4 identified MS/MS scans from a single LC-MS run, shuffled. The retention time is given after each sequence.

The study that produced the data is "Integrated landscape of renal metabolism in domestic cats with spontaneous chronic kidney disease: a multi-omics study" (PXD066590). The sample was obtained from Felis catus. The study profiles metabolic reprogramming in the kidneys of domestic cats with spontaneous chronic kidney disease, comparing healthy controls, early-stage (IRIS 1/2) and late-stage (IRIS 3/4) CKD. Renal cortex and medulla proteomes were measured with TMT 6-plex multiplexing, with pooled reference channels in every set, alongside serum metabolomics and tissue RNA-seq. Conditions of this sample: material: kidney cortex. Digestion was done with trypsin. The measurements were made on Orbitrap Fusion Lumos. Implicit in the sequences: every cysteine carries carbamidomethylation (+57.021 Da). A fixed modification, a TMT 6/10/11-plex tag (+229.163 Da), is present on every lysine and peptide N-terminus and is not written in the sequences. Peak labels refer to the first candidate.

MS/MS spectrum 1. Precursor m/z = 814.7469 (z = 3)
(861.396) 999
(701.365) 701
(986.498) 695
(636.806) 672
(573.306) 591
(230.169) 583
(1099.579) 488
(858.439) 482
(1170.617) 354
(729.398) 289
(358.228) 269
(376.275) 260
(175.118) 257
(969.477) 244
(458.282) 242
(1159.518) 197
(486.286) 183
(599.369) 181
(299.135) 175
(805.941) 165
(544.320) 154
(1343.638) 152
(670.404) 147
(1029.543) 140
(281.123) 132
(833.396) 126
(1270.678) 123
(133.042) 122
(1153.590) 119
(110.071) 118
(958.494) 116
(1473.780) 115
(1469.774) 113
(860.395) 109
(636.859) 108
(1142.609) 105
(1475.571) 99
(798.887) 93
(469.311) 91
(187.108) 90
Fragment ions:
175.118 → y1 +R
544.320 → y5
729.398 → y7 +NA
858.439 → y8 +E
986.498 → y9 +Q
1099.579 → y10 +I
1170.617 → y11 +A
458.282 → b2 +ID
573.306 → b3 +N(deam)
701.365 → b4 +Q
861.396 → b5 +C
1159.518 → b8 +PSN
1343.638 → b10 +LA
969.477 → y9-NH3
1153.590 → y11-NH3
833.396 → a5
281.123 → int. PSN-H2O
299.135 → int. PSN
133.042 → imm(C(cam))
230.169 → tag ion
Rank 1: IDN(deam)QCPSNLAIQENANALAR
Estimated probability: 99%
RT (min): 108.4

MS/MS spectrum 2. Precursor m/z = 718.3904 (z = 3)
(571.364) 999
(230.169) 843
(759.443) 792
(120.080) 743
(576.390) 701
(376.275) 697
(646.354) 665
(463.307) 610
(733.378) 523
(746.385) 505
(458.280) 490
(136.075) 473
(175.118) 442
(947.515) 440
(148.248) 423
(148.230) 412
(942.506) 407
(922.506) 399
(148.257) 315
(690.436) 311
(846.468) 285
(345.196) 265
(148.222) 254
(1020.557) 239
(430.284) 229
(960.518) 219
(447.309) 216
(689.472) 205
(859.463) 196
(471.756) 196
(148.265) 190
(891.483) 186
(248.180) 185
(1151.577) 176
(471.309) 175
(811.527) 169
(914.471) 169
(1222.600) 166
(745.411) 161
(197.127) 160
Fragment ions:
175.118 → y1 +R
646.354 → y6
733.378 → y7 +S
846.468 → y8 +L
947.515 → y9 +T
345.196 → b1 +N(deam)
746.385 → b5
859.463 → b6 +L
960.518 → b7 +T
942.506 → b7-H2O
120.080 → imm(F)
230.169 → tag ion
Rank 1: N(deam)VNSTLTFVTLSGELTAR
Estimated probability: 95%
RT (min): 148.7

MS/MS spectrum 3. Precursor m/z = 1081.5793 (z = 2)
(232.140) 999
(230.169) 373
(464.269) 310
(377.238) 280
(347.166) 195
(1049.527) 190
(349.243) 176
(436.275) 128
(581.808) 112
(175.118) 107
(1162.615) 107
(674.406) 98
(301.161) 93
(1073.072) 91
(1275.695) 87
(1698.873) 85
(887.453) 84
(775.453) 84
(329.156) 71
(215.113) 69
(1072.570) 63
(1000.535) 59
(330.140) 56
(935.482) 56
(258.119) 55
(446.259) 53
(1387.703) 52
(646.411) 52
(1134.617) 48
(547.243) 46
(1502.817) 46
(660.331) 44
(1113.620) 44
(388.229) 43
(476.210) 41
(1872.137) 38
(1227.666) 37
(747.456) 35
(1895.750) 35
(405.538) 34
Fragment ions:
175.118 → y1 +R
232.140 → y2 +G
347.166 → y3 +N(deam)
476.210 → y4 +E
547.243 → y5 +A
660.331 → y6 +L
887.453 → y8 +NL
1000.535 → y9 +I
1113.620 → y10 +L
1227.666 → y11 +N
1387.703 → y12 +C
1698.873 → y15 +PLT
377.238 → b1 +F
464.269 → b2 +S
674.406 → b4 +PL
775.453 → b5 +T
935.482 → b6 +C
1049.527 → b7 +N
1162.615 → b8 +L
1275.695 → b9 +I
1502.817 → b11 +NL
215.113 → y2-NH3
329.156 → y3-H2O
330.140 → y3-NH3
446.259 → b2-H2O
349.243 → a1
436.275 → a2
646.411 → a4
747.456 → a5
1134.617 → a8
1072.570 → parent-H2O^2
1073.072 → parent-NH3^2
230.169 → tag ion
Rank 1: FSPLTCNLINLLAEN(deam)GR
Estimated probability: 99%
RT (min): 159.2

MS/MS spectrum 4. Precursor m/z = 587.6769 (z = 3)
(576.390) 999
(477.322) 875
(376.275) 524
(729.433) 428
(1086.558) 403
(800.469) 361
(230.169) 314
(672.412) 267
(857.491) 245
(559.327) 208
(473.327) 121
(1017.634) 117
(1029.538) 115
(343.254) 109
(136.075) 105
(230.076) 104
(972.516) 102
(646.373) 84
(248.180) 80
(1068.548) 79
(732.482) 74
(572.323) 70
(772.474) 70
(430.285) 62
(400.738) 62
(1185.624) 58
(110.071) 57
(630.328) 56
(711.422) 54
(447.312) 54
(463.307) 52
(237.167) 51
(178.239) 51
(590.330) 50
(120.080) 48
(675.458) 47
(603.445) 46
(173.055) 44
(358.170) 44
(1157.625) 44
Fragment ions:
376.275 → y1 +K
477.322 → y2 +T
576.390 → y3 +V
675.458 → y4 +V
732.482 → y5 +G
343.254 → b1 +I
430.285 → b2 +S
559.327 → b3 +E
672.412 → b4 +L
729.433 → b5 +G
800.469 → b6 +A
857.491 → b7 +G
972.516 → b8 +N(deam)
1029.538 → b9 +G
1086.558 → b10 +G
1185.624 → b11 +V
772.474 → y6-NH3
711.422 → b5-H2O
1068.548 → b10-H2O
173.055 → int. GN(deam)
230.076 → int. GN(deam)G
230.169 → tag ion
Rank 1: ISELGAGN(deam)GGVVTK
Estimated probability: 98%
RT (min): 100.7